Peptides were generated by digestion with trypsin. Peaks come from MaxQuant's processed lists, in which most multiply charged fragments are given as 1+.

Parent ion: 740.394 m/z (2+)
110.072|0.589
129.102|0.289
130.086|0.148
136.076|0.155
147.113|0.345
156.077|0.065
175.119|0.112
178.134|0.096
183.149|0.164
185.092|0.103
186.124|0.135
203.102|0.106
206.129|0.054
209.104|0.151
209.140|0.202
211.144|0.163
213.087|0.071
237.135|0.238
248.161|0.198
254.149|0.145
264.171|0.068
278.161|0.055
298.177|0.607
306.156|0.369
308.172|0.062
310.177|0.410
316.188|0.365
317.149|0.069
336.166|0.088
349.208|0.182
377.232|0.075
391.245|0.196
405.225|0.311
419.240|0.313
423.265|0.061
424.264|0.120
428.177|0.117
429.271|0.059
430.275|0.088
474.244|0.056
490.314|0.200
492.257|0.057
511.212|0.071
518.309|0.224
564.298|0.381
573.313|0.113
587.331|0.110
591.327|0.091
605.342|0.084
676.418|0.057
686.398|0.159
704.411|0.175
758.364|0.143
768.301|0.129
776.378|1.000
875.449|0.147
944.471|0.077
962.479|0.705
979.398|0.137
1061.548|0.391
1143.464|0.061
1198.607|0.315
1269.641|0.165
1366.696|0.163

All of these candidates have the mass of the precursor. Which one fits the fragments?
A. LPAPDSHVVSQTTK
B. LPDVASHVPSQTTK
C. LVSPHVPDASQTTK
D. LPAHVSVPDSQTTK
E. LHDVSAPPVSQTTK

D, i.e. LPAHVSVPDSQTTK. Number of matched b and y ions: 8 for A, 7 for B, 5 for C, 16 for D and 5 for E.

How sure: confident, 99%
Explained peaks: 110.072 [imm(H)] | 129.102 [y1-18] | 130.086 [y1-17] | 147.113 [y1] | 183.149 [a2] | 185.092 [int PD-28] | 203.102 [int TT] | 209.104 [int AH] | 209.140 [int HV-28] | 211.144 [b2] | 213.087 [int PD] | 237.135 [int HV] | 248.161 [y2] | 264.171 [b3-18] | 306.156 [int PAH] | 308.172 [int AHV] | 349.208 [y3] | 391.245 [a4] | 405.225 [int PAHV] | 419.240 [b4] | 428.177 [int PDSQ] | 490.314 [a5] | 492.257 [int PAHVS] | 518.309 [b5] | 564.298 [y5] | 587.331 [b6-18] | 591.327 [int PAHVSV] | 605.342 [b6] | 676.418 [a7] | 686.398 [b7-18] | 704.411 [b7] | 758.364 [y7-18] | 776.378 [y7] | 875.449 [y8] | 944.471 [y9-18] | 962.479 [y9] | 1061.548 [y10] | 1198.607 [y11] | 1269.641 [y12] | 1366.696 [y13]